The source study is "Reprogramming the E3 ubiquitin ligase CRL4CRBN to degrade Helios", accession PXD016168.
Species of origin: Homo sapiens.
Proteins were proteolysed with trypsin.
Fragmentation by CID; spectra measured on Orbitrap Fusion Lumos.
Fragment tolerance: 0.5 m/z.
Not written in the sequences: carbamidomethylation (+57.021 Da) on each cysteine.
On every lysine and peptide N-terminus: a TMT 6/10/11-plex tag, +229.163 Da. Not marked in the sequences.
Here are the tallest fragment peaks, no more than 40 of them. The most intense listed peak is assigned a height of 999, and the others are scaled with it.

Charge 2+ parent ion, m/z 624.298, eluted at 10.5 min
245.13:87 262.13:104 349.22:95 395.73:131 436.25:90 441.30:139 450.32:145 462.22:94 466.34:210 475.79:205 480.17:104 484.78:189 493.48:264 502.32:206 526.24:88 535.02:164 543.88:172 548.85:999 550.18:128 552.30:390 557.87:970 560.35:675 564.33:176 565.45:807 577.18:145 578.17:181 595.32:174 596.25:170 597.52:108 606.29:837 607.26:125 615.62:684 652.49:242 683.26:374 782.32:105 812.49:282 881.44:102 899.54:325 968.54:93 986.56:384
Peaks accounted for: y(2)-NH3 245.13, y(2) 262.13, y(3) 349.22, y(4) 436.25, b(6)²⁺ 450.32, b(2) 466.34, b(8)²⁺ 557.87, b(3) 565.45, y(5) 596.25, precursor-H2O²⁺ 615.62, b(4) 652.49, y(6) 683.26, y(7) 782.32, b(5) 812.49, y(8) 881.44, b(6) 899.54, b(7)-H2O 968.54, b(7) 986.56
Sequence: HVVSCSSQD - 99%
Modifications: only the fixed ones
Chemical formula: C47[13C]4H83N14[15N]O19S
Share of listed intensity explained: 48%
Protein: DNA repair protein XRCC1 (XRCC1, P18887)
Position in protein: 8-16
Species: Homo sapiens
Specificity: one end was not made by the enzyme